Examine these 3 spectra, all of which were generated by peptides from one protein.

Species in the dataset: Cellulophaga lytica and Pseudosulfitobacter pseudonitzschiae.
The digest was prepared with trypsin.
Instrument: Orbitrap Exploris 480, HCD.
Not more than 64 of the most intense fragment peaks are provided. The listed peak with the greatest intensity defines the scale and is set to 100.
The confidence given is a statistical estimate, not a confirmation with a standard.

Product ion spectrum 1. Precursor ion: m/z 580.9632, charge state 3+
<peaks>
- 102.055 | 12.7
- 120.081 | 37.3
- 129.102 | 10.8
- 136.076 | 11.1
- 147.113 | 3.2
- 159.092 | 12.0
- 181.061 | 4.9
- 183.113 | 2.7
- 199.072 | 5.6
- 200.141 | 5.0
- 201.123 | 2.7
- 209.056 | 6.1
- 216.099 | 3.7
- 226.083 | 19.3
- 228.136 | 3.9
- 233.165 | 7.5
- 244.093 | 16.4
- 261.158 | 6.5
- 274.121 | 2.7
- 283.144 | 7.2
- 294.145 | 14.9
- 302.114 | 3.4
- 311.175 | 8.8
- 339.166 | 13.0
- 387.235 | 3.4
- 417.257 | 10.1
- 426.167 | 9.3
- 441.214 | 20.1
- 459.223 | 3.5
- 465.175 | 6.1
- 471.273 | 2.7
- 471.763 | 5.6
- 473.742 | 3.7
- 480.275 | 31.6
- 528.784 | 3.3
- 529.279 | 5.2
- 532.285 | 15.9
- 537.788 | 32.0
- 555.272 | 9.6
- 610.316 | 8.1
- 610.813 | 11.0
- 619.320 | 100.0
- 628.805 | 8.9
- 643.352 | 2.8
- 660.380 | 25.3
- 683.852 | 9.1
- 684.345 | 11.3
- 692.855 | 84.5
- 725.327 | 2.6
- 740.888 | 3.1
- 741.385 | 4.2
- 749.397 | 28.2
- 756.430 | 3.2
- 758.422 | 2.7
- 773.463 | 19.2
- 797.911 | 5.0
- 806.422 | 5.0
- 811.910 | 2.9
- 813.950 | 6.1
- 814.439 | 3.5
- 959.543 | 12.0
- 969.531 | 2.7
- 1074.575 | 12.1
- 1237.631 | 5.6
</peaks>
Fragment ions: 147.113 = y1, 261.158 = y2, 417.257 = y3, 532.285 = y4, 660.380 = y5, 773.463 = y6, 387.235 = y6++, 959.543 = y7, 480.275 = y7++, 1074.575 = y8, 537.788 = y8++, 1237.631 = y9, 619.320 = y9++, 692.855 = y10++, 749.397 = y11++, 806.422 = y12++, 244.093 = b2, 129.102 = y1-H2O, 643.352 = y5-NH3, 756.430 = y6-NH3, 471.273 = y7-H2O++, 471.763 = y7-NH3++, 528.784 = y8-H2O++, 529.279 = y8-NH3++, 610.316 = y9-H2O++, 610.813 = y9-NH3++, 683.852 = y10-H2O++, 684.345 = y10-NH3++, 740.888 = y11-NH3++, 797.911 = y12-NH3++, 226.083 = b2-H2O, 339.166 = b3-H2O, 102.055 = a1, 216.099 = a2, 200.141 = internal NL-CO, 228.136 = internal NL, 274.121 = internal DW-CO, 302.114 = internal DW, 426.167 = internal FYD, 465.175 = internal YDW, 120.081 = imm F, 136.076 = imm Y, 159.092 = imm W, 741.385 = y11-NH3++ isotope
Hits:
  ENLFYDWLKDRNK, probability 99%

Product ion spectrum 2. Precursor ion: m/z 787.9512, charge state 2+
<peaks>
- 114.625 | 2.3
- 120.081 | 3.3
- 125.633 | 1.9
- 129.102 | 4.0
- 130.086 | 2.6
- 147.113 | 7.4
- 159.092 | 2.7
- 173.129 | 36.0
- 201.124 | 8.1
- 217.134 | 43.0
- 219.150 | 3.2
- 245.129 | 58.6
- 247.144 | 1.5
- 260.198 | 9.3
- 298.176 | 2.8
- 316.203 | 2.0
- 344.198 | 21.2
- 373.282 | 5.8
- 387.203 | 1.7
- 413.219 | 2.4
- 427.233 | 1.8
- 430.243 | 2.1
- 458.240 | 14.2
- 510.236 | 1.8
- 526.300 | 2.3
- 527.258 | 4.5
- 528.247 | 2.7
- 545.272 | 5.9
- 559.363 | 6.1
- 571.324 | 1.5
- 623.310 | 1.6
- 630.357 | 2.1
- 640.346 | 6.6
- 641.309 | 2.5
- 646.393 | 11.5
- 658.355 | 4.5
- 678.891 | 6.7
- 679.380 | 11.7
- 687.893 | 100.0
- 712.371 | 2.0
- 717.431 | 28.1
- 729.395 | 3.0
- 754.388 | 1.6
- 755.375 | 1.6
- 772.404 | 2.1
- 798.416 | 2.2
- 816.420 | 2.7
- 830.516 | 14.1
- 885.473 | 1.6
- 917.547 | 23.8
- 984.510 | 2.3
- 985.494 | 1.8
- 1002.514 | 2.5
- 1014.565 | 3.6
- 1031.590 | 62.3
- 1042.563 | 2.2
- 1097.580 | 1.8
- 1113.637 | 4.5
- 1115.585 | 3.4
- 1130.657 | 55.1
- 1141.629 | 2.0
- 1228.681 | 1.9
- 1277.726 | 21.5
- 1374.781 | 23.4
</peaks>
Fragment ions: 147.113 = y1, 260.198 = y2, 373.282 = y3, 559.363 = y4, 646.393 = y5, 717.431 = y6, 830.516 = y7, 917.547 = y8, 1031.590 = y9, 1130.657 = y10, 1277.726 = y11, 1374.781 = y12, 687.893 = y12++, 201.124 = b2, 298.176 = b3, 658.355 = b6, 129.102 = y1-H2O, 130.086 = y1-NH3, 1014.565 = y9-NH3, 1113.637 = y10-NH3, 630.357 = y11-H2O++, 678.891 = y12-H2O++, 679.380 = y12-NH3++, 427.233 = b4-H2O, 526.300 = b5-H2O, 640.346 = b6-H2O, 173.129 = a2, 217.134 = internal PF-CO, 219.150 = internal FV-CO, 245.129 = internal PF, 247.144 = internal FV, 344.198 = internal PFV, 387.203 = internal SWL, 458.240 = internal PFVN, 545.272 = internal PFVNS, 120.081 = imm F, 159.092 = imm W
Hits:
  SIPFVNSIASWLLK, probability 99%

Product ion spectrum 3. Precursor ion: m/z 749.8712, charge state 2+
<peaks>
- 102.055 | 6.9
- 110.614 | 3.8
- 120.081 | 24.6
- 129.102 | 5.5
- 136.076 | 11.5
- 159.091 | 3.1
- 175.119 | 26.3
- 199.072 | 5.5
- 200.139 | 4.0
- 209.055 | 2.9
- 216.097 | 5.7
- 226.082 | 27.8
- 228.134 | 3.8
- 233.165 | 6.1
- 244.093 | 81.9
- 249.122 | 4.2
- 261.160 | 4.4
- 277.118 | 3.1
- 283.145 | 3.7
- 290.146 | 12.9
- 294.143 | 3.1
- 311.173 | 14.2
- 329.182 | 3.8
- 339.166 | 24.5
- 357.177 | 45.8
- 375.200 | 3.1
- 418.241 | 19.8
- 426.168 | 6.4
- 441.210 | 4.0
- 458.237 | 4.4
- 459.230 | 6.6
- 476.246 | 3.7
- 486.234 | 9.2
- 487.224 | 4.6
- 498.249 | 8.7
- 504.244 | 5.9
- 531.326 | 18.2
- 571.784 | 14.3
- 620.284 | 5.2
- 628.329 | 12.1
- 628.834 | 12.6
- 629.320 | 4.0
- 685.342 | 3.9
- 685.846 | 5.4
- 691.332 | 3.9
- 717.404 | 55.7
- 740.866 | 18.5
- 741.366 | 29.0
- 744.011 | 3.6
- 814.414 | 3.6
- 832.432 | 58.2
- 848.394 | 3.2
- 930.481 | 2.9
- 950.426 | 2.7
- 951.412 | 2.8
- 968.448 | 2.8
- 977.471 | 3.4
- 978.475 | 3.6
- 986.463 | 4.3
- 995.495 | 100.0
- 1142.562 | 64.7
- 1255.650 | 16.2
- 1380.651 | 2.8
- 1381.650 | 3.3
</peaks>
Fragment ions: 175.119 = y1, 290.146 = y2, 418.241 = y3, 531.326 = y4, 717.404 = y5, 832.432 = y6, 995.495 = y7, 498.249 = y7++, 1142.562 = y8, 571.784 = y8++, 1255.650 = y9, 628.329 = y9++, 685.342 = y10++, 244.093 = b2, 357.177 = b3, 504.244 = b4, 814.414 = y6-H2O, 978.475 = y7-NH3, 226.082 = b2-H2O, 339.166 = b3-H2O, 486.234 = b4-H2O, 102.055 = a1, 216.097 = a2, 329.182 = a3, 740.866 = precursor-H2O++, 200.139 = internal NL-CO, 228.134 = internal NL, 233.165 = internal LF-CO, 261.160 = internal LF, 375.200 = internal NLF, 426.168 = internal FYD, 120.081 = imm F, 136.076 = imm Y, 159.091 = imm W, 628.834 = y9++ isotope, 685.846 = y10++ isotope, 741.366 = precursor-H2O++ isotope
Hits:
  ENLFYDWLKDR, probability 99%

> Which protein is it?
GH3 auxin-responsive promoter (Celly_1934, F0RD56, Cellulophaga lytica).

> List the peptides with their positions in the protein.
SIPFVNSIASWLLK (2-15), ENLFYDWLKDR (467-477), ENLFYDWLKDRNK (467-479).

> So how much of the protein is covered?
5% of the protein: 27 of 504 residues.